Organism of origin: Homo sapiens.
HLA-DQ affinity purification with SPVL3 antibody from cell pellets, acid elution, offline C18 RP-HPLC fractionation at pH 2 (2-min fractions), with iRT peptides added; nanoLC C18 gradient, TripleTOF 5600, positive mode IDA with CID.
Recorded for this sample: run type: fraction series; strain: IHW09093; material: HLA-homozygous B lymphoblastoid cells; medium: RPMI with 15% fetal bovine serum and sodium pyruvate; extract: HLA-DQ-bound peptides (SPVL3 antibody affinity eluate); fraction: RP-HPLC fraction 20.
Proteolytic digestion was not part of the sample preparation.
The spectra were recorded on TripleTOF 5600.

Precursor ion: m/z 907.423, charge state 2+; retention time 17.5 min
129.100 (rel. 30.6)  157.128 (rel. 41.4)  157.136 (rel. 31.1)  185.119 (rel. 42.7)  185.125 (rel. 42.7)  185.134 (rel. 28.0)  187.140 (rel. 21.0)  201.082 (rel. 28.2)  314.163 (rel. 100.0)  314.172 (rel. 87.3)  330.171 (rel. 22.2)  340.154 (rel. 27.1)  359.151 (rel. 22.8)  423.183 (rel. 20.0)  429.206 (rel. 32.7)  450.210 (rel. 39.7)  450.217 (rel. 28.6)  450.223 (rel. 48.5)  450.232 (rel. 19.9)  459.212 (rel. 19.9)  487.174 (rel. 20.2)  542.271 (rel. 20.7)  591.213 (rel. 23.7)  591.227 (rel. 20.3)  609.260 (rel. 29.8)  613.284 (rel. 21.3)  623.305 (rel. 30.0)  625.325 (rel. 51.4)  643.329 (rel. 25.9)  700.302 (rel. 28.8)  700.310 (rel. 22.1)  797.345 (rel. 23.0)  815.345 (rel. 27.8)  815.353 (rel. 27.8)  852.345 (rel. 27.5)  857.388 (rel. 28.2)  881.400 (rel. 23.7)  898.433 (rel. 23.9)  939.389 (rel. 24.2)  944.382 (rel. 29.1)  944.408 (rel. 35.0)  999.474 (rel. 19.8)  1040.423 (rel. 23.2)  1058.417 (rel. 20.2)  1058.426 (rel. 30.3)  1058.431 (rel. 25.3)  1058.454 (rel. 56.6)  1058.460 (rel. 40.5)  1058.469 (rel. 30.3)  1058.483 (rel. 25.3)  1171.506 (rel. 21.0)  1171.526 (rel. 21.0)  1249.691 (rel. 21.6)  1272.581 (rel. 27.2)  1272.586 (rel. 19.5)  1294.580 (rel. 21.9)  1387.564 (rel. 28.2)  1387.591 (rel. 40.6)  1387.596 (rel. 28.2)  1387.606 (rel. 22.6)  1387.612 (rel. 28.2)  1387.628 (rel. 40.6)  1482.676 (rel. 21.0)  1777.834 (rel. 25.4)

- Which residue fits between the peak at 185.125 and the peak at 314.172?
  The separation is 129.047, consistent with glutamate (E) at residue mass 129.043.

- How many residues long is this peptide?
  16 residues long.

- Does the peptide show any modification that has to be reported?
  No, there is none to report.

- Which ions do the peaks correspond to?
  450.217 is y4, 613.284 is y5 +Y, 700.310 is y6 +S, 815.345 is y7 +D, 944.382 is y8 +E, 1058.426 is y9 +N, 1171.506 is y10 +L, 1272.581 is y11 +T, 1387.591 is y12 +D, 815.353 is y14++ +EL, 185.125 is b2 +IA, 314.172 is b3 +E, 542.271 is b5 +LD, 643.329 is b6 +T, 999.474 is b9 +LNE, 797.345 is y7-H2O, 1040.423 is y9-H2O, 1482.676 is y13-H2O, 625.325 is b6-H2O, 157.136 is a2, 898.433 is precursor-H2O++, 330.171 is internal LDT, 459.212 is internal ELDT

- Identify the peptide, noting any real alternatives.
  IAELDTLNEDSYKDST
Assignment confidence: very strong, 99%
Alternative assignments: nothing close

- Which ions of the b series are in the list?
  b2, b3, b5, b6 and b9.